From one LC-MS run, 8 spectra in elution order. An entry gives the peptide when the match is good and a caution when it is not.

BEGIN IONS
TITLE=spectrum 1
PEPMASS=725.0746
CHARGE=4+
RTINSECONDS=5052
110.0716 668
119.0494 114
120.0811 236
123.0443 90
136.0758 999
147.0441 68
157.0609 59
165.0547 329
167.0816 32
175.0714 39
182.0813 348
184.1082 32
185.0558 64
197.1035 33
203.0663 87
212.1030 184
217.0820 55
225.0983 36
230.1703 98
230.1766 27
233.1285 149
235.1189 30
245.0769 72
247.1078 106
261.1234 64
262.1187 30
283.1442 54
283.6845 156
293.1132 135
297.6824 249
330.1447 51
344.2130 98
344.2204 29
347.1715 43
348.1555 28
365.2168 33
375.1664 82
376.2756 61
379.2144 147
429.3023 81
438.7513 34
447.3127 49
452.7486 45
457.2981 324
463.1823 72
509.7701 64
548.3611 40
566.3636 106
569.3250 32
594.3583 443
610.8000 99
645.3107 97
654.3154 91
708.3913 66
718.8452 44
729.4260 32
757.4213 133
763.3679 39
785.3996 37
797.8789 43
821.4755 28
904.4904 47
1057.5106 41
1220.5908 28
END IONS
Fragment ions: 182.0813 -> y1 +Y; 344.2130 -> b1 +[TMT6plex]-N; 457.2981 -> b2 +L; 594.3583 -> b3 +H; 297.6824 -> b3^2+; 757.4213 -> b4 +Y; 379.2144 -> b4^2+; 904.4904 -> b5 +F; 452.7486 -> b5^2+; 509.7701 -> b6^2+ +N; 1220.5908 -> b8 +SD; 610.8000 -> b8^2+; 654.3154 -> b9^2+ +S; 763.3679 -> b11^2+ +FA; 293.1132 -> y2-H2O; 645.3107 -> b9-H2O^2+; 718.8452 -> b10-H2O^2+; 797.8789 -> b12-H2O^2+; 429.3023 -> a2; 566.3636 -> a3; 729.4260 -> a4; 175.0714 -> internal SD-CO; 184.1082 -> internal PN-CO; 185.0558 -> internal SD-H2O; 197.1035 -> internal SH-CO; 203.0663 -> internal SD; 212.1030 -> internal PN; 217.0820 -> internal DE-CO; 225.0983 -> internal SH; 233.1285 -> internal YP-CO; 235.1189 -> internal HP; 245.0769 -> internal DE; 261.1234 -> internal YP; 262.1187 -> internal FN; 330.1447 -> internal PYS-H2O; 348.1555 -> internal PYS; 375.1664 -> internal PNY; 463.1823 -> internal PYSD; 110.0716 -> H immonium; 120.0811 -> F immonium; 136.0758 -> Y immonium; 230.1703 -> whole tag
Proposed peptide: [TMT6plex]-NLHYFNSDSFASHPNYPYSDEY at M+1 (prob. 90%)
Modifications: a TMT 6/10/11-plex tag on the N-terminus; Intensity explained: 79%; Species: Homo sapiens

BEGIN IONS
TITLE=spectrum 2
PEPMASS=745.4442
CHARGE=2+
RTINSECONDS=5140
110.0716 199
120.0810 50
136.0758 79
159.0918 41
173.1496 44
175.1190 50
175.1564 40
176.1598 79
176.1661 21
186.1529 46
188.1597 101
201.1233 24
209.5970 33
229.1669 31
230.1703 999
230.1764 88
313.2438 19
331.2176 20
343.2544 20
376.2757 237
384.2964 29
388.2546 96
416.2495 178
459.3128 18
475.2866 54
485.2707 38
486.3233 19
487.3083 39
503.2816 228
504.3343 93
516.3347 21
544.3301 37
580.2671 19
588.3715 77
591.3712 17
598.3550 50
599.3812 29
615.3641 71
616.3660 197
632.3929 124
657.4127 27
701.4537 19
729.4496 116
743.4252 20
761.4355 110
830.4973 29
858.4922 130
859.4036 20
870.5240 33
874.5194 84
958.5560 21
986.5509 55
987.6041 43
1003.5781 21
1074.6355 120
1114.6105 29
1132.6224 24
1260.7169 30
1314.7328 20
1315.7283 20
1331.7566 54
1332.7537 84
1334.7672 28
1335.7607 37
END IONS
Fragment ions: 376.2757 -> y1 +K[TMT6plex]; 504.3343 -> y2 +Q; 632.3929 -> y3 +Q; 761.4355 -> y4 +Q[Deamidated]; 874.5194 -> y5 +L; 987.6041 -> y6 +L; 1074.6355 -> y7 +S; 416.2495 -> b1 +[TMT6plex]-W; 503.2816 -> b2 +S; 616.3660 -> b3 +L; 729.4496 -> b4 +L; 858.4922 -> b5 +Q[Deamidated]; 986.5509 -> b6 +Q; 1114.6105 -> b7 +Q; 486.3233 -> y2-H2O; 487.3083 -> y2-NH3; 615.3641 -> y3-NH3; 743.4252 -> y4-H2O; 485.2707 -> b2-H2O; 598.3550 -> b3-H2O; 388.2546 -> a1; 475.2866 -> a2; 588.3715 -> a3; 701.4537 -> a4; 830.4973 -> a5; 958.5560 -> a6; 201.1233 -> internal SL; 159.0918 -> W immonium; 230.1703 -> whole tag
Proposed peptide: [TMT6plex]-WSLLQ[Deamidated]QQK[TMT6plex] (prob. 99%)
Modifications: a TMT 6/10/11-plex tag on the N-terminus, deamidation on Q5 and a TMT 6/10/11-plex tag on K8; Intensity explained: 69%; Species: Homo sapiens

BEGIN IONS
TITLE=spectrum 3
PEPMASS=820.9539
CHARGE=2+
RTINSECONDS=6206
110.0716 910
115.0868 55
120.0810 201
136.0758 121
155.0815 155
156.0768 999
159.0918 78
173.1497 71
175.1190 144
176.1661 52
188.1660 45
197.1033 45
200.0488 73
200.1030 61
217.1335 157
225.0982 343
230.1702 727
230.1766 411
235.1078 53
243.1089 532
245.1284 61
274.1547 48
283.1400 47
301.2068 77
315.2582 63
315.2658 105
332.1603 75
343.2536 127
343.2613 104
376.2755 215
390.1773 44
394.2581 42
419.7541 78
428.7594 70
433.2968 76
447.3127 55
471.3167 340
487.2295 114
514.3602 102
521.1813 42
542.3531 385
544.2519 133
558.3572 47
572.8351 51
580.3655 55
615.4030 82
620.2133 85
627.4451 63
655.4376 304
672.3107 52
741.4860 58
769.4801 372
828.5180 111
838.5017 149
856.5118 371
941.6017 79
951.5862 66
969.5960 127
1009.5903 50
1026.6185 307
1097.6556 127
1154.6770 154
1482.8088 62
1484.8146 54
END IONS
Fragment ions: 156.0768 -> y1 +H; 243.1089 -> y2 +S; 390.1773 -> y3 +F; 487.2295 -> y4 +P; 544.2519 -> y5 +G; 672.3107 -> y7 +GA; 343.2536 -> b1 +[TMT6plex]-I; 471.3167 -> b2 +Q; 542.3531 -> b3 +A; 655.4376 -> b4 +L; 769.4801 -> b5 +N; 856.5118 -> b6 +S; 969.5960 -> b7 +L; 1026.6185 -> b8 +G; 1097.6556 -> b9 +A; 1154.6770 -> b10 +G; 225.0982 -> y2-H2O; 838.5017 -> b6-H2O; 951.5862 -> b7-H2O; 1009.5903 -> b8-NH3; 315.2582 -> a1; 514.3602 -> a3; 627.4451 -> a4; 741.4860 -> a5; 828.5180 -> a6; 941.6017 -> a7; 155.0815 -> internal GP; 200.1030 -> internal QA; 217.1335 -> internal PF-CO; 235.1078 -> internal FS; 245.1284 -> internal PF; 283.1400 -> internal GAGP; 332.1603 -> internal PFS; 110.0716 -> H immonium; 120.0810 -> F immonium; 230.1702 -> whole tag
Proposed peptide: [TMT6plex]-IQALNSLGAGPFSH (prob. 99%)
Modifications: a TMT 6/10/11-plex tag on the N-terminus; Intensity explained: 77%; Species: Homo sapiens

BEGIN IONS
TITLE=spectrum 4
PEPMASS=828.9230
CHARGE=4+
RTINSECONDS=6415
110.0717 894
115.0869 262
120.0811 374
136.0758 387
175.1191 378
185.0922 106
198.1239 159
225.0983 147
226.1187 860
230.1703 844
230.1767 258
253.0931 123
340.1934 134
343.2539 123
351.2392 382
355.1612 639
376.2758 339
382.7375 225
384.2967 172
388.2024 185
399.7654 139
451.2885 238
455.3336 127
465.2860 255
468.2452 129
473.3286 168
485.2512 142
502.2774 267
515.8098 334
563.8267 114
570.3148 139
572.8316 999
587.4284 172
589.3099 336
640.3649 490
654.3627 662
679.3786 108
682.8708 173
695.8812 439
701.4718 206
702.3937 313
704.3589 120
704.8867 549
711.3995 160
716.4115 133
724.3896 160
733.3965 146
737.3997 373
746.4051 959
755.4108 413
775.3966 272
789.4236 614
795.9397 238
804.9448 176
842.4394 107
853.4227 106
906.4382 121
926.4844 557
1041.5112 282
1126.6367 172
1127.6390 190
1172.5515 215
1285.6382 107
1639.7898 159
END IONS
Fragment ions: 175.1191 -> y1 +R; 853.4227 -> y7; 587.4284 -> b1 +[TMT6plex]-K[TMT6plex]; 701.4718 -> b2 +N; 351.2392 -> b2^2+; 399.7654 -> b3^2+ +P; 465.2860 -> b4^2+ +M; 515.8098 -> b5^2+ +T; 572.8316 -> b6^2+ +N; 654.3627 -> b7^2+ +Y; 704.8867 -> b8^2+ +T; 755.4108 -> b9^2+ +T; 804.9448 -> b10^2+ +V; 502.2774 -> y4-CH4SO; 589.3099 -> y5-CH4SO; 702.3937 -> y6-CH4SO; 789.4236 -> y7-CH4SO; 926.4844 -> y8-CH4SO; 1041.5112 -> y9-CH4SO; 1172.5515 -> y10-CH4SO; 1285.6382 -> y11-CH4SO; 1639.7898 -> y14-CH4SO; 1126.6367 -> b6-H2O; 1127.6390 -> b6-NH3; 563.8267 -> b6-H2O^2+; 695.8812 -> b8-H2O^2+; 746.4051 -> b9-H2O^2+; 795.9397 -> b10-H2O^2+; 185.0922 -> internal SP; 198.1239 -> internal PQ-CO; 225.0983 -> internal HS; 226.1187 -> internal PQ; 253.0931 -> internal DH; 355.1612 -> internal PQE; 468.2452 -> internal PQEL; 110.0717 -> H immonium; 120.0811 -> F immonium; 136.0758 -> Y immonium; 230.1703 -> whole tag
Proposed peptide: [TMT6plex]-K[TMT6plex]NPMTNYTTVPQELMDHSISPFM[Oxidation]R at M+1 (prob. 85%) / [TMT6plex]-K[TMT6plex]NPMTNYTTVPQELM[Oxidation]DHSISPFMR at M+1 (prob. 10%)
Modifications: a TMT 6/10/11-plex tag on the N-terminus, a TMT 6/10/11-plex tag on K1 and oxidation on M23; Intensity explained: 75%; Species: Homo sapiens

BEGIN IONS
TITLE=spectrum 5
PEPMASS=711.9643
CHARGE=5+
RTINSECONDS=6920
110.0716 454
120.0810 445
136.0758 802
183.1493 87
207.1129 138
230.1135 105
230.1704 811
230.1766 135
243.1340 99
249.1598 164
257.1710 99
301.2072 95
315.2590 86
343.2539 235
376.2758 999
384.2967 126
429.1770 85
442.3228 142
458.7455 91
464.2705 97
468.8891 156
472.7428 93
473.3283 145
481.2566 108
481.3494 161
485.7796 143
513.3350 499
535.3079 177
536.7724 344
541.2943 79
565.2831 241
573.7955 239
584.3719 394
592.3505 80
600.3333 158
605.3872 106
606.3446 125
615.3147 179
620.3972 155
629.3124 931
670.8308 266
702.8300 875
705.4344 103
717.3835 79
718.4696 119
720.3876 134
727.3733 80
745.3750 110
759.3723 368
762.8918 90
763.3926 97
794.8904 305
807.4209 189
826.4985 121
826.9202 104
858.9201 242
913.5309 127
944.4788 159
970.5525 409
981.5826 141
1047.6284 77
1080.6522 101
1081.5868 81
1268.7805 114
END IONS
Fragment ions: 376.2758 -> y1 +K[TMT6plex]; 513.3350 -> y2 +H; 257.1710 -> y2^2+; 584.3719 -> y3 +A; 826.4985 -> y5 +IE; 913.5309 -> y6 +S; 970.5525 -> y7 +G; 485.7796 -> y7^2+; 600.3333 -> y9^2+ +TQ; 717.3835 -> y11^2+ +SF; 301.2072 -> b1 +[TMT6plex]-A; 464.2705 -> b2 +Y; 535.3079 -> b3 +A; 606.3446 -> b4 +A; 720.3876 -> b5 +N; 807.4209 -> b6 +S; 944.4788 -> b7 +H; 472.7428 -> b7^2+; 536.7724 -> b8^2+ +Q; 565.2831 -> b9^2+ +G; 629.3124 -> b10^2+ +Q; 702.8300 -> b11^2+ +M[Oxidation]; 759.3723 -> b12^2+ +L; 794.8904 -> b13^2+ +A; 858.9201 -> b14^2+ +Q; 1081.5868 -> y8-NH3; 541.2943 -> y8-NH3^2+; 230.1135 -> internal TQ; 243.1340 -> internal IE; 110.0716 -> H immonium; 120.0810 -> F immonium; 136.0758 -> Y immonium; 230.1704 -> whole tag
Proposed peptide: [TMT6plex]-AYAANSHQGQM[Oxidation]LAQYIESFTQGSIEAHK[TMT6plex] at M+1 (prob. 99%)
Modifications: a TMT 6/10/11-plex tag on the N-terminus, oxidation on M11 and a TMT 6/10/11-plex tag on K28; Intensity explained: 72%; Species: Homo sapiens

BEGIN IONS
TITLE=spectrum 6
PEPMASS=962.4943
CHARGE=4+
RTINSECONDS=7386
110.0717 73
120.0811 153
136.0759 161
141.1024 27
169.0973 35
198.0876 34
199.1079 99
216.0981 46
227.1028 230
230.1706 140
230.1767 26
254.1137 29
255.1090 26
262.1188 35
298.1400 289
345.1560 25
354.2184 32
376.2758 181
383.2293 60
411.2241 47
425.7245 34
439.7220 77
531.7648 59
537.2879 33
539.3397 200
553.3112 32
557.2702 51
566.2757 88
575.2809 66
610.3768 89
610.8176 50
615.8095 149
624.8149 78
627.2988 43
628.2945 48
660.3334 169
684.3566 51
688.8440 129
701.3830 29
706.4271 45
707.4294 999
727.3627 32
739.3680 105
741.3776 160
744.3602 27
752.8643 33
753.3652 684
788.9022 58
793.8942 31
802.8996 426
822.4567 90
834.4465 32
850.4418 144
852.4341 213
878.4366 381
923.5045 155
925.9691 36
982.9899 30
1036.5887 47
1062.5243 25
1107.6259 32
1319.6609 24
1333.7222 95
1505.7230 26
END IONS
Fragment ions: 376.2758 -> y1 +K[TMT6plex]; 539.3397 -> y2 +Y; 610.3768 -> y3 +A; 707.4294 -> y4 +P; 354.2184 -> y4^2+; 822.4567 -> y5 +D; 923.5045 -> y6 +T; 1036.5887 -> y7 +I; 1107.6259 -> y8 +A; 1333.7222 -> y10 +PE; 537.2879 -> b3 +[TMT6plex]-GYS; 684.3566 -> b4 +F; 741.3776 -> b5 +G; 878.4366 -> b6 +H; 439.7220 -> b6^2+; 1062.5243 -> b8 +PS; 531.7648 -> b8^2+; 575.2809 -> b9^2+ +S; 624.8149 -> b10^2+ +V; 1319.6609 -> b11 +A; 660.3334 -> b11^2+; 688.8440 -> b12^2+ +G; 1505.7230 -> b13 +E; 753.3652 -> b13^2+; 802.8996 -> b14^2+ +V; 852.4341 -> b15^2+ +V; 925.9691 -> b16^2+ +F; 982.9899 -> b17^2+ +N; 566.2757 -> b9-H2O^2+; 615.8095 -> b10-H2O^2+; 744.3602 -> b13-H2O^2+; 793.8942 -> b14-H2O^2+; 850.4418 -> a6; 141.1024 -> internal PA-CO; 169.0973 -> internal PA; 198.0876 -> internal NT-H2O; 199.1079 -> internal PE-CO; 216.0981 -> internal NT; 227.1028 -> internal PE; 262.1188 -> internal FN; 298.1400 -> internal PEA; 411.2241 -> internal PEAI; 627.2988 -> internal PEAITD; 110.0717 -> H immonium; 120.0811 -> F immonium; 136.0759 -> Y immonium; 230.1706 -> whole tag
Proposed peptide: [TMT6plex]-GYSFGHPSSVAGEVVFNTGLGGYPEAITDPAYK[TMT6plex] at M+1 (prob. 99%)
Modifications: a TMT 6/10/11-plex tag on the N-terminus and a TMT 6/10/11-plex tag on K33; Intensity explained: 90%; Species: Homo sapiens

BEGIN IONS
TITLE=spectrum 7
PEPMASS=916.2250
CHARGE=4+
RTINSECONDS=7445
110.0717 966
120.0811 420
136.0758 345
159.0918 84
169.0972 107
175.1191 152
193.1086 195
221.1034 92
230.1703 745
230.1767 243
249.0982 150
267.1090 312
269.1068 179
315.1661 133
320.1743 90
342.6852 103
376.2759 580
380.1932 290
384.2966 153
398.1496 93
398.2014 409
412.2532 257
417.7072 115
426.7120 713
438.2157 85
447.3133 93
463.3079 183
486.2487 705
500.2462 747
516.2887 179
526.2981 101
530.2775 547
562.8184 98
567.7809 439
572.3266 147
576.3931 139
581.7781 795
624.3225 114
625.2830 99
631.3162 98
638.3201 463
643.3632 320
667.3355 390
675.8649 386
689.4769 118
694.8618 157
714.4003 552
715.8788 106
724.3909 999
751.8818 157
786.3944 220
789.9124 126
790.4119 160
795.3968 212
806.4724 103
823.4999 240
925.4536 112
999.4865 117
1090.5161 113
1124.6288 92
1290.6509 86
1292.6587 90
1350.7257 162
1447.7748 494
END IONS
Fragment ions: 376.2759 -> y1 +K[TMT6plex]; 823.4999 -> y4 +QYR; 412.2532 -> y4^2+; 1124.6288 -> y7 +SVD; 562.8184 -> y7^2+; 1350.7257 -> y9 +PE; 675.8649 -> y9^2+; 1447.7748 -> y10 +P; 724.3909 -> y10^2+; 789.9124 -> y11^2+ +M; 530.2775 -> b3 +[TMT6plex]-AND; 667.3355 -> b4 +H; 795.3968 -> b5 +Q; 398.2014 -> b5^2+; 426.7120 -> b6^2+ +G; 999.4865 -> b7 +F; 500.2462 -> b7^2+; 581.7781 -> b8^2+ +Y; 638.3201 -> b9^2+ +L; 694.8618 -> b10^2+ +L; 751.8818 -> b11^2+ +N; 806.4724 -> y4-NH3; 715.8788 -> y10-NH3^2+; 417.7072 -> b6-H2O^2+; 786.3944 -> b12-H2O^2+; 249.0982 -> internal EH-H2O; 267.1090 -> internal EH; 269.1068 -> internal HM; 315.1661 -> internal LNS; 320.1743 -> internal YR; 380.1932 -> internal IEH; 398.1496 -> internal EHM; 625.2830 -> internal PPESVD; 110.0717 -> H immonium; 120.0811 -> F immonium; 136.0758 -> Y immonium; 230.1703 -> whole tag; 790.4119 -> y11^2+ isotope
Proposed peptide: [TMT6plex]-ANDHQGFYLLNSIIEHMPPESVDQYRK[TMT6plex] at M+2 (prob. 99%)
Modifications: a TMT 6/10/11-plex tag on the N-terminus and a TMT 6/10/11-plex tag on K27; Intensity explained: 73%; Species: Homo sapiens

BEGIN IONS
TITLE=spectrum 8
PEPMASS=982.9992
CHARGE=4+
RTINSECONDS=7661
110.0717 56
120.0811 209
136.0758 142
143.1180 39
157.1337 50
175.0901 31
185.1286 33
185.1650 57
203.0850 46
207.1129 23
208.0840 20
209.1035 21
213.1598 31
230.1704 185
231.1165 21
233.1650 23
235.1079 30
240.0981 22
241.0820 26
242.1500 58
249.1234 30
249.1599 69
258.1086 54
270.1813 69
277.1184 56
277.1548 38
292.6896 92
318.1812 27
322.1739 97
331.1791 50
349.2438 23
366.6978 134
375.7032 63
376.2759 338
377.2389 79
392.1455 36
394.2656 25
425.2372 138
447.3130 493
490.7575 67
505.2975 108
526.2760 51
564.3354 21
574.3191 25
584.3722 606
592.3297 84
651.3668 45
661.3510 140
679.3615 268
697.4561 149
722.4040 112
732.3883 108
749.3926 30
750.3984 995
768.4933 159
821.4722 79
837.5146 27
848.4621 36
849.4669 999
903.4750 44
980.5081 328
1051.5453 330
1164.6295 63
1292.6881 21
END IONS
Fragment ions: 376.2759 -> y1 +K[TMT6plex]; 564.3354 -> y3 +GM; 679.3615 -> y4 +D; 849.4669 -> y6 +GL; 425.2372 -> y6^2+; 980.5081 -> y7 +M; 490.7575 -> y7^2+; 661.3510 -> y4-H2O; 331.1791 -> y4-H2O^2+; 110.0717 -> H immonium; 120.0811 -> F immonium; 136.0758 -> Y immonium; 230.1704 -> whole tag
Proposed peptide: [TMT6plex]-WYVDGPASTAFQEHVSRIPDYLWMGLDGMK[TMT6plex] at M+1 (prob. 60%)

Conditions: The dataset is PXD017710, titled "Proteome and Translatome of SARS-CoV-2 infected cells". Sample organism: Homo sapiens. Sample conditions: run type: fraction series; material: cells; fraction: 7. Protease used: trypsin. Instrument: Q Exactive HF (fragmentation by HCD).